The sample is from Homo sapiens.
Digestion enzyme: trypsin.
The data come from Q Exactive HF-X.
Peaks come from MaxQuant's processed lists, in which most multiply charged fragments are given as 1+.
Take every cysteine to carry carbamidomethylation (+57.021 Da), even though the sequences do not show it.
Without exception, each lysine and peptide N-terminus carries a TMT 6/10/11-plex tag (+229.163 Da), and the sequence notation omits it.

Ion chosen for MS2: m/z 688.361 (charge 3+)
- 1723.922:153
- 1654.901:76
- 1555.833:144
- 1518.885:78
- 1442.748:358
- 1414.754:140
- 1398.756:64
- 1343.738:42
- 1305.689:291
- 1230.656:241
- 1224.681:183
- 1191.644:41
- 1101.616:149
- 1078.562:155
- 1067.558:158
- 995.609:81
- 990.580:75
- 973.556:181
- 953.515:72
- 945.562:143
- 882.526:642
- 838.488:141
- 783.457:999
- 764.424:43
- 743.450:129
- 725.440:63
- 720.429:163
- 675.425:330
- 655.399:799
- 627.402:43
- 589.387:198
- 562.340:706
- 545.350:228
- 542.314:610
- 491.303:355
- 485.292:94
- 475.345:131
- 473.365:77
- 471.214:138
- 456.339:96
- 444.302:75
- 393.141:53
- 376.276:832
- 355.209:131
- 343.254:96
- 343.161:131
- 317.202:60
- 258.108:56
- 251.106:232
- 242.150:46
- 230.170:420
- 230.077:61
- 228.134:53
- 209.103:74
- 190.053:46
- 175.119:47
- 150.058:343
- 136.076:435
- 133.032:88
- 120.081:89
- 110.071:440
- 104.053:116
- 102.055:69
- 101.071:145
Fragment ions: 150.058 y1 +M, 251.106 y2 +T, 343.254 b1 +L, 444.302 b2 +T, 545.350 b3 +T, 743.450 b5 +PT, 1078.562 b8 +YGD, 1191.644 b9 +L, 1305.689 b10 +N, 1442.748 b11 +H, 1555.833 b12 +L, 1654.901 b13 +V, 725.440 b5-H2O, 1723.922 b14-H2O, 1414.754 a11, 343.161 internal DLN, 104.053 imm. M, 110.071 imm. H, 136.076 imm. Y, 230.170 whole tag
Top candidate: LTTPTYGDLNHLVSATM
Conf.: confident
PTMs: only the fixed ones; Calculated mass: 2062.0608 Da; Bonds covered: 12 of 16; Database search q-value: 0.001; Precursor neutral mass: 2062.061 Da; Termini: one end was not made by the enzyme; Residues whose order the peaks leave open: P4-T5, Y6-D8, S14-A15